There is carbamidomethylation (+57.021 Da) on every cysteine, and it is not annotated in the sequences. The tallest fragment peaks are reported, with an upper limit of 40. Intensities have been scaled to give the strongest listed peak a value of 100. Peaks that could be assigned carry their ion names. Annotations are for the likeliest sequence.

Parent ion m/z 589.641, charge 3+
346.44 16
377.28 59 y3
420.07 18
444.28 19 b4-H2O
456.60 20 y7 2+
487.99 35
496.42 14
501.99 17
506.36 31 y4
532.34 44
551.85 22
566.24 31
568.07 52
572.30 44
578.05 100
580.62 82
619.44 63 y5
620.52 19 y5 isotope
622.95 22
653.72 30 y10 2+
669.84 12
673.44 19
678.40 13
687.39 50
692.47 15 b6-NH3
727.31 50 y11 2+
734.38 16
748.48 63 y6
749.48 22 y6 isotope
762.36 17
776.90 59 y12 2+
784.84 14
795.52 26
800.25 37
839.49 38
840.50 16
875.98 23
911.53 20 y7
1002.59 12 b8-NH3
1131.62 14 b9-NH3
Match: QSVFK(+4.03)DFYELEPEK(+4.03) (99%)
Modifications: a SILAC label on K5 and a SILAC label on K14 | Elemental formula: C82H111[2H]8N17O26 | Explained intensity: 39% | Source protein: Glycogen phosphorylase, brain form (PYGB, P11216) | Protein's organism: Homo sapiens

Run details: The sample was sourced from Homo sapiens. Proteins were cut into peptides with trypsin. Mass spectrometer: LTQ Orbitrap Elite. Low-resolution MS/MS; allow 0.5 m/z on fragment masses.